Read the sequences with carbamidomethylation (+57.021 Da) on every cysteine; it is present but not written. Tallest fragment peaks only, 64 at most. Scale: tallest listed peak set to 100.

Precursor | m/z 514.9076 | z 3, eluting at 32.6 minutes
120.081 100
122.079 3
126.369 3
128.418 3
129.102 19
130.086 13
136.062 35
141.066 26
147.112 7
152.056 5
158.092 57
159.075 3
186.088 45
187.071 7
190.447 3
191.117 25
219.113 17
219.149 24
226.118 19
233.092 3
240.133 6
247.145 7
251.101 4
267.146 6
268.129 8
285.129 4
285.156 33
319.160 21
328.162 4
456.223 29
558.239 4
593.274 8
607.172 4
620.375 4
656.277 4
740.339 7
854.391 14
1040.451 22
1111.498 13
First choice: NAVFAGENFHHGDK
ID confidence: 99%
Modifications: none | Chemical formula: C68H95N21O21 | Theoretical neutral mass: 1541.7011 Da | Matched intensity: 78% | Backbone bonds with an ion: 10 of 13 | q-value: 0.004 | Source protein: Enolase 1 (ENO1, P00924) | Organism: Saccharomyces cerevisiae | Peptide ends: one end was not made by the enzyme | Stretches of unproven order: N1-A2, G6-E7, G12-D13
Peak assignments: y1 147.112, y3 319.160, y4 456.223, y5 593.274, y6 740.339, y7 854.391, y9 1040.451, y10 1111.498, b2 186.088, b3 285.156, y1-H2O 129.102, y1-NH3 130.086, b3-H2O 267.146, b3-NH3 268.129, a2 158.092, internal GE-CO 159.075, internal GE 187.071, internal FA-CO 191.117, internal FA 219.113, internal VF-CO 219.149, internal VF 247.145, Imm-F 120.081

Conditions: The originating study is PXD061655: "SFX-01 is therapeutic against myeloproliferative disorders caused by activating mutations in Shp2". In terms of species, the sample is from Mus musculus. Experimental condition: material: CD11b+ myeloid bone marrow cells; genotype: Ptpn11 D61G heterozygous; time: 2 h; medium: serum-free medium; extract: TiO2-enriched phosphopeptides. Protease: trypsin. Analysis was carried out on Q Exactive.